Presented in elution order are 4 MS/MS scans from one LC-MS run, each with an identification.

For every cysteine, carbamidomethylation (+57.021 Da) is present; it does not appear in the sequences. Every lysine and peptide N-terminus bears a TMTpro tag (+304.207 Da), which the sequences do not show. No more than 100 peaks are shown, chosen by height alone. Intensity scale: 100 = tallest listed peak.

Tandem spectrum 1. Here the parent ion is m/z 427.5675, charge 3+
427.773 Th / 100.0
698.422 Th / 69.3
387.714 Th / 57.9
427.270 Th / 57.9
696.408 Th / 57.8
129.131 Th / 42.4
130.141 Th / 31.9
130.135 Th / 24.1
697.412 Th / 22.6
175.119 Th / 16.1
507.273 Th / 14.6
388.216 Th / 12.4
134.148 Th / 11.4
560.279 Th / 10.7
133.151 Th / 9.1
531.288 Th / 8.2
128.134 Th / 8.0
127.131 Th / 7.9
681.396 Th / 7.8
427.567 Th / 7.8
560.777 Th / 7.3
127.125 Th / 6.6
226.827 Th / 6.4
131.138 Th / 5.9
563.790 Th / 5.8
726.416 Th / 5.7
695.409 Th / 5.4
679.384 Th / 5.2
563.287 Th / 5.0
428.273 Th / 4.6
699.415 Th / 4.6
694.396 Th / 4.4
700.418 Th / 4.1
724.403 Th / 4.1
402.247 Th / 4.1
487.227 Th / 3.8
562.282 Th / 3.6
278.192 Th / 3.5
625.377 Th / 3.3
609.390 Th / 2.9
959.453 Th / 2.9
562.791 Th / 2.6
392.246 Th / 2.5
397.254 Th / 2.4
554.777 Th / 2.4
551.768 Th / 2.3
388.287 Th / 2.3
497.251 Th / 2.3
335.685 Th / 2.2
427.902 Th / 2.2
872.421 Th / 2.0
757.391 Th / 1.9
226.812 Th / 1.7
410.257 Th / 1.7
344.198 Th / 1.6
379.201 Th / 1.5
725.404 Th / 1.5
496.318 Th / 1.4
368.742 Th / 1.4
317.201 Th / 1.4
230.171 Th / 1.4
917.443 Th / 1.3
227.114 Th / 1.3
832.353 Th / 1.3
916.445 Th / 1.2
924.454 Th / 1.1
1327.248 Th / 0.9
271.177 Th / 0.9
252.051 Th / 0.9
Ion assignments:
- y6(2+), 387.714
- reporter ion, 129.131
- reporter ion, 130.141
- reporter ion, 130.135
- y1, 175.119
- b2, 507.273
- y6(2+) 13C, 388.216
- reporter ion, 134.148
- reporter ion, 133.151
- y4, 531.288
- reporter ion, 128.134
- reporter ion, 127.131
- precursor(3+), 427.567
- reporter ion, 127.125
- reporter ion, 131.138
- y3, 402.247
- int(SREN), 487.227
- b1, 392.246
- b6(2+), 497.251
- y5-NH3(2+), 335.685
- precursor(3+) 13C, 427.902
- y7-NH3, 872.421
- y6-NH3, 757.391
- y5(2+), 344.198
- y6-NH3(2+), 379.201
- y2-NH3, 271.177
Assignment: SDSRENLR
Match confidence: 0.99
Error: +0.1 ppm
Share of listed intensity explained: 40%
Measured neutral mass: 1279.681 Da

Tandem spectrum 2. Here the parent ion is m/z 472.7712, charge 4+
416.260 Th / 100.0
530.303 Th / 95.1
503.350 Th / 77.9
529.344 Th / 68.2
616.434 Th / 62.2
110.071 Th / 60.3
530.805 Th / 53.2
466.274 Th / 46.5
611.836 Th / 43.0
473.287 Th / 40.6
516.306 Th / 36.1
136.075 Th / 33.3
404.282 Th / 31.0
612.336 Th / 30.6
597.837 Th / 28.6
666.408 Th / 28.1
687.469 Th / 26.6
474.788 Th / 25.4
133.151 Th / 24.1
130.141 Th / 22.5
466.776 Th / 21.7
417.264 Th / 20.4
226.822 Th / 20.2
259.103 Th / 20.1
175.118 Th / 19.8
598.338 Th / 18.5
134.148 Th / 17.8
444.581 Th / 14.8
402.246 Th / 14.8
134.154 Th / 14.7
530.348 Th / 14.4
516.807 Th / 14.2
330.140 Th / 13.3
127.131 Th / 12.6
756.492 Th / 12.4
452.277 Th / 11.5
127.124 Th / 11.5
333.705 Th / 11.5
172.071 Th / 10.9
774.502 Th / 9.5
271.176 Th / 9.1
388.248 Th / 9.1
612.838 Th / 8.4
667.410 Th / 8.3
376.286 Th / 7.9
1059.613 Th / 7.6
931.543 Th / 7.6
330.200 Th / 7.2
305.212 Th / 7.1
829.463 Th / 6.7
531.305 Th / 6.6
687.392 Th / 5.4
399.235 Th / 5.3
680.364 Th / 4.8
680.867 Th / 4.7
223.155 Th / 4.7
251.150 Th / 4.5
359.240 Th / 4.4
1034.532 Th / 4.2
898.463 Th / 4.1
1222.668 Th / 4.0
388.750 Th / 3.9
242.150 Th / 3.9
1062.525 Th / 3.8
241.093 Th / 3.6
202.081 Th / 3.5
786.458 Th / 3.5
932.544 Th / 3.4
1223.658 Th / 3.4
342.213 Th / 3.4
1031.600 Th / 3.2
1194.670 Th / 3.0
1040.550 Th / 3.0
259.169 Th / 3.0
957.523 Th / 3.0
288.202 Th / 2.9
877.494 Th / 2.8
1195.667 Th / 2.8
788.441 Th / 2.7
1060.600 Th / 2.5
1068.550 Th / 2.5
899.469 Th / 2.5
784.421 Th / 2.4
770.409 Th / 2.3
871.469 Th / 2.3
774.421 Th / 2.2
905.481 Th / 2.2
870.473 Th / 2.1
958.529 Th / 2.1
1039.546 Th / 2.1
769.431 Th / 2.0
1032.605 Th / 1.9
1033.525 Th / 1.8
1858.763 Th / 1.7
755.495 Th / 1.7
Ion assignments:
- y4, 416.260
- b6(2+), 530.303
- y5, 529.344
- immonium H, 110.071
- b6(2+) 13C, 530.805
- b5(2+), 466.274
- b7(2+), 611.836
- immonium Y, 136.075
- b7(2+) 13C, 612.336
- y6, 666.408
- reporter ion, 133.151
- reporter ion, 130.141
- b5(2+) 13C, 466.776
- y4 13C, 417.264
- y1, 175.118
- reporter ion, 134.148
- b4(2+), 402.246
- reporter ion, 134.154
- y5 13C, 530.348
- reporter ion, 127.131
- reporter ion, 127.124
- y6(2+), 333.705
- y2-NH3, 271.176
- b7(2+) 13C2, 612.838
- y6 13C, 667.410
- b5, 931.543
- whole tag, 305.212
- y7, 829.463
- b6(2+) 13C2, 531.305
- b3-NH3, 687.392
- y4-NH3, 399.235
- b8(2+), 680.364
- b8(2+) 13C, 680.867
- int(HI-CO), 223.155
- int(HI), 251.150
- y3, 359.240
- b7, 1222.668
- int(IGA), 242.150
- b4-NH3, 786.458
- b5 13C, 932.544
- y3-NH3, 342.213
- a7, 1194.670
- y8, 957.523
- y2, 288.202
- a7 13C, 1195.667
- y9-NH3, 1068.550
- y8 13C, 958.529
Assignment: RGWVQQYHIGALR
Match confidence: 0.99
Error: +0.2 ppm
Share of listed intensity explained: 61%
Measured neutral mass: 1887.056 Da

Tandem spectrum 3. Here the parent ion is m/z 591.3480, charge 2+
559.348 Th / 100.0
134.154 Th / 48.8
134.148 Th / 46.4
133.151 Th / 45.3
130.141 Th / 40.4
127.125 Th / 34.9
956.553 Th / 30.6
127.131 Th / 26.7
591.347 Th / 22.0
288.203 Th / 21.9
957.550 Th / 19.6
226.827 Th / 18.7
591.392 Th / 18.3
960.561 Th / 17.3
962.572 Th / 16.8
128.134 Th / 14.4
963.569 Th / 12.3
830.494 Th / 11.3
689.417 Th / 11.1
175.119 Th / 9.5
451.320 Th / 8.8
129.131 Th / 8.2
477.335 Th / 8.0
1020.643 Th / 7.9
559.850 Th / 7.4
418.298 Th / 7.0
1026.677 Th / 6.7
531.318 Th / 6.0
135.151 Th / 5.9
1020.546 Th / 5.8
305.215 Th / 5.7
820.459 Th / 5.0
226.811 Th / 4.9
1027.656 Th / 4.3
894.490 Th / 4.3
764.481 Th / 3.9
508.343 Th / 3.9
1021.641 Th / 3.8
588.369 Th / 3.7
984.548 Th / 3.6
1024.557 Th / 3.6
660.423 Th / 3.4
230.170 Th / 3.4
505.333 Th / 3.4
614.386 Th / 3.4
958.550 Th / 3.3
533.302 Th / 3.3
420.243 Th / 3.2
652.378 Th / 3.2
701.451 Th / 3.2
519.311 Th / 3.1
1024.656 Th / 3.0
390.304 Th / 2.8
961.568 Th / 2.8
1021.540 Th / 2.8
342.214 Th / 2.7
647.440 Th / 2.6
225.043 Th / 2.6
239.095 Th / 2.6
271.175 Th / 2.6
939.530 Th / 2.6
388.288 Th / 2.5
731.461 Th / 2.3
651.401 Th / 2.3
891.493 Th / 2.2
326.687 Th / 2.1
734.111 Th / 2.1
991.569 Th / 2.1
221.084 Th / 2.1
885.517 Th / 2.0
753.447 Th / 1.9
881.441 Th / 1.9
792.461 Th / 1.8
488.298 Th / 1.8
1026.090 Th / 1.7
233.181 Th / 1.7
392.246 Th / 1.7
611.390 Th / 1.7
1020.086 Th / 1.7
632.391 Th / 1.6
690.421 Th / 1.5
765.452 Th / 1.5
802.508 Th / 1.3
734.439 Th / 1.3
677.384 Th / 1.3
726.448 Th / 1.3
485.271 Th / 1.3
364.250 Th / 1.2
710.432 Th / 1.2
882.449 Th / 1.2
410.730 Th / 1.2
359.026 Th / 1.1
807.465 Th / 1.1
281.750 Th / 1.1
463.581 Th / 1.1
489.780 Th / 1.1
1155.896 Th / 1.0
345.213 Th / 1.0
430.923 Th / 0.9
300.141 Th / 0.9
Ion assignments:
- precursor-CH4SO(2+), 559.348
- reporter ion, 134.154
- reporter ion, 134.148
- reporter ion, 133.151
- reporter ion, 130.141
- reporter ion, 127.125
- reporter ion, 127.131
- precursor(2+), 591.347
- y2, 288.203
- reporter ion, 128.134
- b5-CH4SO, 830.494
- y1, 175.119
- reporter ion, 129.131
- a2, 477.335
- precursor-CH4SO(2+) 13C, 559.850
- reporter ion, 135.151
- whole tag, 305.215
- b5, 894.490
- b3-CH4SO, 588.369
- b2, 505.333
- b4-CH4SO, 701.451
- y2-NH3, 271.175
- b1, 392.246
- b4, 765.452
- y6-CH4SO, 726.448
- a1, 364.250
Assignment: SIM[+15.9949]IEIR
Match confidence: 0.90
Error: +0.3 ppm
Share of listed intensity explained: 60%
Measured neutral mass: 1180.681 Da

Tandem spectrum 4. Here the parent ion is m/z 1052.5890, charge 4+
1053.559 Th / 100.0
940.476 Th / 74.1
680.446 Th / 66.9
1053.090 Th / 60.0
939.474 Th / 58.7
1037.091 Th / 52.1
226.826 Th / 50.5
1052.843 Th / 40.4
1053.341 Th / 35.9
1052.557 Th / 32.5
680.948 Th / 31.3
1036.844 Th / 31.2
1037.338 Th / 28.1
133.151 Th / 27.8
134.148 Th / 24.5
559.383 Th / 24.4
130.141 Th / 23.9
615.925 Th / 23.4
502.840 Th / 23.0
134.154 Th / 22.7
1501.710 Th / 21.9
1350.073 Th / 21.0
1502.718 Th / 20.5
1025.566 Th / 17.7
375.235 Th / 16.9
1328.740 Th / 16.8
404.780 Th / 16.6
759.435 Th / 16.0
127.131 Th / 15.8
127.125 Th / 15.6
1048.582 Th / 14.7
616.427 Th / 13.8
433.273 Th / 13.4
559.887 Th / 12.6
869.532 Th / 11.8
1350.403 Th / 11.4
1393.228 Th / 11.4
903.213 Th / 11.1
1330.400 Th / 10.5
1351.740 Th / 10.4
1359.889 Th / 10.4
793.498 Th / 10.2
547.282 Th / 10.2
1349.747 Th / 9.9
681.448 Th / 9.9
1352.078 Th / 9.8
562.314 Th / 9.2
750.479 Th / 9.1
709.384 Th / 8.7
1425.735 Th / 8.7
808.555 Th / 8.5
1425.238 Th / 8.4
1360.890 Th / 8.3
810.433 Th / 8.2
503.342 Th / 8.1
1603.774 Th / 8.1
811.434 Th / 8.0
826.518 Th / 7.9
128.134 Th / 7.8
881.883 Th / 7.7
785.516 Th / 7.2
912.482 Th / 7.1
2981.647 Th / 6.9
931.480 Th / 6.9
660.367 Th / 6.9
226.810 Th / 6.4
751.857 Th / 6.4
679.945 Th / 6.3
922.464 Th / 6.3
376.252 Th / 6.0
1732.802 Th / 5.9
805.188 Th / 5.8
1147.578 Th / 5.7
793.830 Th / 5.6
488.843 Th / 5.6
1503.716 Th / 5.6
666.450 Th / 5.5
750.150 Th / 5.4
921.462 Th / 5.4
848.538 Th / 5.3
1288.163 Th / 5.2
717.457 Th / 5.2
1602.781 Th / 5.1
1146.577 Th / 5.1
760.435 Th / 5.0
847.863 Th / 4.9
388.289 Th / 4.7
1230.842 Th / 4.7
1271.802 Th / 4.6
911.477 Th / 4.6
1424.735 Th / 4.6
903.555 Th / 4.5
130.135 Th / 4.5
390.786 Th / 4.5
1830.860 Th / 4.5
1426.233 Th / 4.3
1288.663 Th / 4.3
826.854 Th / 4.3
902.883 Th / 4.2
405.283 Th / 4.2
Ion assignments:
- b7(2+), 680.446
- b7(2+) 13C, 680.948
- reporter ion, 133.151
- reporter ion, 134.148
- b5(2+), 559.383
- reporter ion, 130.141
- b6(2+), 615.925
- b4(2+), 502.840
- reporter ion, 134.154
- y14, 1501.710
- y14 13C, 1502.718
- y3, 375.235
- b2(2+), 404.780
- y7, 759.435
- reporter ion, 127.131
- reporter ion, 127.125
- b6(2+) 13C, 616.427
- b5(2+) 13C, 559.887
- b16(3+) 13C, 903.213
- b7, 1359.889
- y5, 547.282
- b7(2+) 13C2, 681.448
- b12(3+) 13C, 750.479
- y23(2+) 13C2, 1425.735
- b2, 808.555
- y23(2+) 13C, 1425.238
- b7 13C, 1360.890
- b4(2+) 13C, 503.342
- reporter ion, 128.134
- b9(2+), 785.516
- y9, 931.480
- y6, 660.367
- b1, 376.252
- y11 13C, 1147.578
- y14 13C2, 1503.716
- b12(3+), 750.150
- y11, 1146.577
- y7 13C, 760.435
- b6, 1230.842
- y23(2+), 1424.735
- b16(3+) 13C2, 903.555
- reporter ion, 130.135
- y17, 1830.860
- y23(2+) 13C3, 1426.233
- b16(3+), 902.883
- b2(2+) 13C, 405.283
Assignment: AKPVLLEPIM[+15.9949]KVEVETPEENTGDVIGDLSR
Match confidence: 0.99
Error: -0.2 ppm
Share of listed intensity explained: 40%
Measured neutral mass: 4206.327 Da

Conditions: Enzymatic digestion was performed using trypsin. Note that the instrument was Orbitrap Fusion Lumos.